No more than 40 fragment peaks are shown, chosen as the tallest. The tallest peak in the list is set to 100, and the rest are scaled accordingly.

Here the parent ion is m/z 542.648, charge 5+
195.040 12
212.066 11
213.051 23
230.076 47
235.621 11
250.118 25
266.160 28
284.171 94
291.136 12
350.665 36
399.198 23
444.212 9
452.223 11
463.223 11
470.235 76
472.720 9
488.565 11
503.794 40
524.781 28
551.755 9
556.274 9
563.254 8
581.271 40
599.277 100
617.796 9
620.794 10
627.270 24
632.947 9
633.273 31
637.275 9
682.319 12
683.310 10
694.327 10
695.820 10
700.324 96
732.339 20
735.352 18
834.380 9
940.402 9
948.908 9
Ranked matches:
- DNNYAKDDEKETKETDITEADHK - 90%
PTMs: none
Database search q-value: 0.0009
Neutral mass: 2708.204 Da
Residues whose order the peaks leave open: D1-N2, N3-E11, T12-D16, H22-K23
What each peak is:
b2-18	212.066
b2-17	213.051
b2	230.076
y4^2	235.621
y2-18	266.160
y2	284.171
y5-18^2	291.136
y6^2	350.665
y3	399.198
y4-18	452.223
y12^3	463.223
y4	470.235
y5-18	581.271
y5	599.277
y6-18	682.319
y6	700.324
b16^2	948.908

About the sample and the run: Organism: Arabidopsis thaliana. Sample details: material: seedling nuclei; time: 10 days old; genotype: DEK3 T313D-GFP (phospho-mimic); treatment: GFP immunoprecipitation; extract: anti-GFP pull-down of cross-linked nuclear extract. Proteolytic enzyme: trypsin. Which instrument and fragmentation? Q Exactive and HCD.